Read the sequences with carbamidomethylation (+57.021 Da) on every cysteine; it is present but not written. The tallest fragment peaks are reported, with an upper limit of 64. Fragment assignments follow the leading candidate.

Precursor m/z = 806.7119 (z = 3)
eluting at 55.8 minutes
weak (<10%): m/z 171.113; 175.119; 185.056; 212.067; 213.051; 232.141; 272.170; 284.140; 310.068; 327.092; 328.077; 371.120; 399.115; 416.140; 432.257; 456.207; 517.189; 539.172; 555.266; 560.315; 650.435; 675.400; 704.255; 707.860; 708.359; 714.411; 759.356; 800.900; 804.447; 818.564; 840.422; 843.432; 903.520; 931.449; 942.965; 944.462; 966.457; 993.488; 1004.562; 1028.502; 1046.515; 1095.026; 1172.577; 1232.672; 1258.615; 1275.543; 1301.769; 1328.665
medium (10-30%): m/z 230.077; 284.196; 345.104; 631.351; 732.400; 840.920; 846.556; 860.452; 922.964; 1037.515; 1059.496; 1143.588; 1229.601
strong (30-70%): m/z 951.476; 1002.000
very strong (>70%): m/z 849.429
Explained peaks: {"y14++": 849.429, "y16++": 951.476, "y17++": 1002.000, "b3": 345.104, "y10": 1143.588, "y7": 732.400, "y8": 860.452, "b2": 230.077, "y18++": 1037.515, "y15++": 922.964, "y14-NH3++": 840.920, "y6": 631.351, "int(PWRD)": 555.266, "y19++": 1095.026, "b3-NH3": 328.077, "y1": 175.119, "y5": 560.315, "y14-H2O++": 840.422, "b4": 416.140, "y4": 432.257, "y11": 1258.615, "b4-NH3": 399.115, "b2-H2O": 212.067, "b11": 1275.543, "y13++": 800.900, "y17-NH3++": 993.488, "y8-NH3": 843.432, "y2": 232.141, "y12++ M+1": 708.359, "y12++": 707.860, "y16-NH3++": 942.965, "b3-H2O": 327.092, "y18-H2O++": 1028.502, "b7-NH3": 704.255, "b5": 517.189, "b2-NH3": 213.051, "int(PW)": 284.140}
Possible identities:
- DNDATGFPWRDPWQTAQSLGR	99%
Molecular formula: C106H152N32O34
Error: -0.4 ppm
Matched intensity: 73%
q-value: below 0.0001
Protein's organism: Frankia alni
Apparently also in the isolation window: IGRLPIPVPSGVDITVEGATVTVK/3 at m/z 806.80, with b2 171.113, b6 650.435, y7 675.400, y8 804.447, b8 846.556, y9 903.520, y10 1004.562, y12 1232.672

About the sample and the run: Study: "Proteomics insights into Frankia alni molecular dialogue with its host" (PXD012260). The origin of the sample is Frankia alni ACN14a. Sample details: strain: ACN14a. For digestion, trypsin was used. Source instrument: Q Exactive.